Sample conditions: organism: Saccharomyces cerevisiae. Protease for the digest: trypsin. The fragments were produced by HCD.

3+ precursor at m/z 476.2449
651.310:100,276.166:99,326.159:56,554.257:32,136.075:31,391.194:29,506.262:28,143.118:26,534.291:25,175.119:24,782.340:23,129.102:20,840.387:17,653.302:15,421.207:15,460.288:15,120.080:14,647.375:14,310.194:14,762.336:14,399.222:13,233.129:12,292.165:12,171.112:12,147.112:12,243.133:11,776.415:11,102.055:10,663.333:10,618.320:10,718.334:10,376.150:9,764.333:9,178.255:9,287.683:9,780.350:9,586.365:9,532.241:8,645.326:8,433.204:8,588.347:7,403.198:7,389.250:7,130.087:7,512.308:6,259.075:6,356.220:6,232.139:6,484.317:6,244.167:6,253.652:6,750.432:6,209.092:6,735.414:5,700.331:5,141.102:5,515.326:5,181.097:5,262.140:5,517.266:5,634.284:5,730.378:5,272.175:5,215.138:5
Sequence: YKELIEPYDTR, 0.99
Theoretical neutral mass: 1425.7140 Da
Intensity explained: 56%
Backbone bonds with an ion: 9 of 10
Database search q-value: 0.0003
Neutral mass: 1425.713 Da
Order not shown by the fragments: Y1-K2
Fragment matches:
imm E: 102.055
imm Y: 136.075
y1+: 175.119
int EL-CO: 215.138
int EL: 243.133
y2+: 276.166
b2+: 292.165
y5++: 326.159
int ELI: 356.220
int PYD: 376.150
y3+: 391.194
b3-H2O+: 403.198
b3+: 421.207
b4-NH3+: 517.266
b4+: 534.291
y4+: 554.257
y5-NH3+: 634.284
b5+: 647.375
y5+: 651.310
y6-H2O+: 762.336
b6+: 776.415
y6+: 780.350